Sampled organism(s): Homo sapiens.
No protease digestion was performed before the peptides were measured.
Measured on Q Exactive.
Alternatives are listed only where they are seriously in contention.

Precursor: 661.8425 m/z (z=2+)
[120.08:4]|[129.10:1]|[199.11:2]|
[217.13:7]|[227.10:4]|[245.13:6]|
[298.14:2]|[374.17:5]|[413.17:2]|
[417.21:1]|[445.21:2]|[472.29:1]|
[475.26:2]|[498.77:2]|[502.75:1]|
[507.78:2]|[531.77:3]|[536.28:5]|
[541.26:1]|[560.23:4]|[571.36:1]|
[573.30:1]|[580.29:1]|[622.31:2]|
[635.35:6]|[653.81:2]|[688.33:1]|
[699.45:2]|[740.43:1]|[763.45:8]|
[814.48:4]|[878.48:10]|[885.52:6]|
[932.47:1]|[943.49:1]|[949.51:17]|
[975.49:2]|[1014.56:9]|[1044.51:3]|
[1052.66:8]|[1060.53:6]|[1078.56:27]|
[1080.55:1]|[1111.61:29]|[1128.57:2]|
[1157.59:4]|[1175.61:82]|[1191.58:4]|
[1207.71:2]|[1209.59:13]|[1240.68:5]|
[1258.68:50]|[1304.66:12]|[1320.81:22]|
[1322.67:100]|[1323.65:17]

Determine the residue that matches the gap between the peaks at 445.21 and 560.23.
The distance between the peaks is 115.02, which fits the residue mass of aspartate (D), 115.03.

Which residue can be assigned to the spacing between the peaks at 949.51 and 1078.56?
The peaks are 129.05 apart, matching glutamate (E) with residue mass 129.04.

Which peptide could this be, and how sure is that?
FPEADKVRTM[Oxidation]L
How sure: almost certain, 99%
Runners-up: none found

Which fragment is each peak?
* 217.13 = a2
* 245.13 = b2
* 298.14 = PEA internal
* 374.17 = b3
* 413.17 = PEAD internal
* 445.21 = b4
* 472.29 = y4-CH4SO
* 475.26 = y8^2
* 536.28 = y4
* 541.26 = PEADK internal
* 560.23 = b5
* 571.36 = y5-CH4SO
* 635.35 = y5
* 688.33 = b6
* 699.45 = y6-CH4SO
* 763.45 = y6
* 814.48 = y7-CH4SO
* 878.48 = y7
* 885.52 = y8-CH4SO
* 949.51 = y8
* 1014.56 = y9-CH4SO
* 1078.56 = y9
* 1111.61 = y10-CH4SO
* 1157.59 = y10-H2O
* 1175.61 = y10
* 1191.58 = b10
* 1322.67 = p

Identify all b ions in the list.
b2, b3, b4, b5, b6 and b10.

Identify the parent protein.
Eukaryotic translation initiation factor 3 subunit C-like protein (EIF3CL, B5ME19), residues 770 to 780 (not unique: other genes encoding it, 1).